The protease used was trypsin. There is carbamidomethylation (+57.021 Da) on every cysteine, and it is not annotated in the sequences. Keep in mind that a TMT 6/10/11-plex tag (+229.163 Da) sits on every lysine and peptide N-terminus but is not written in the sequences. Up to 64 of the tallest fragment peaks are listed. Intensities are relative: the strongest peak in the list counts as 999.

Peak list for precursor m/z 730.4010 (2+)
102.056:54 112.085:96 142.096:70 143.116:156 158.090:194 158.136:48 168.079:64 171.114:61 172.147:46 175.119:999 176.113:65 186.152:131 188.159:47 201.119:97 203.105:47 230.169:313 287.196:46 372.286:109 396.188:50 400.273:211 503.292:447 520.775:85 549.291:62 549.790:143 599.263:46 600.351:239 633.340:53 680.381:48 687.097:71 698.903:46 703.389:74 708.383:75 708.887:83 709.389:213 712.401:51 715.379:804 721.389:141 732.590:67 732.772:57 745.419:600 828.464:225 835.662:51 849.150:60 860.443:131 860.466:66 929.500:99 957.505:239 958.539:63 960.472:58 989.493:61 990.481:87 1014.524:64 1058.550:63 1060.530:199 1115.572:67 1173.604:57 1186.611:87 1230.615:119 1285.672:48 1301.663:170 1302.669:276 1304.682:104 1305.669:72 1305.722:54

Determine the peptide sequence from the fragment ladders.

With a charge of 2+, the precursor at m/z 730.4010 amounts to 1458.787 Da as a neutral molecule.

Series: y; read from: C-terminus; start: water plus a proton (19.018):
y1 175.119: +156.101 = R
y(n) 503.292: +328.173 = a stretch of undetermined residues
y(n) 745.419: +242.127 = a gap that may be E + L/I (this step gives no order)
y(n) 860.443: +115.024 = D
y(n) 989.493: +129.050 = E
y(n) 1060.530: +71.037 = A
y(n) 1173.604: +113.074 = L/I
Delta (MH+ - last y): 286.19 = G with the terminal +229.16

Reading the b ions from the N-terminus, with a proton (1.007) as the start:
b2 400.273: +399.266 = a gap that may be A + V, or G + L/I, after taking off the terminal +229.16 (this step gives no order)
b4 600.351: +200.078 = a gap that may be A + E (this step gives no order)
b5 715.379: +115.028 = D
b6 828.464: +113.085 = L/I
b7 957.505: +129.041 = E
b8 1058.550: +101.045 = T
b9 1115.572: +57.022 = G
b10 1186.611: +71.039 = A
b11 1285.672: +99.061 = V
Last b ion to MH+ minus water: 156.11 = R

The peptide in the match is GLAEDIETGAVR, at 1458.788 Da by calculation. The ladders do not distinguish L from I.

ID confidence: very high
Marked peaks: 175.119 = y1 +R | 503.292 = y5 | 745.419 = y7 +IE | 860.443 = y8 +D | 989.493 = y9 +E | 1060.530 = y10 +A | 1173.604 = y11 +L | 400.273 = b2 +GL | 600.351 = b4 +AE | 715.379 = b5 +D | 828.464 = b6 +I | 957.505 = b7 +E | 1058.550 = b8 +T | 1115.572 = b9 +G | 1186.611 = b10 +A | 1285.672 = b11 +V | 158.090 = y1-NH3 | 721.389 = precursor-H2O^2+ | 143.116 = internal AV-CO | 171.114 = internal AV | 102.056 = Imm-E | 112.085 = Imm-R-NH3 | 230.169 = whole tag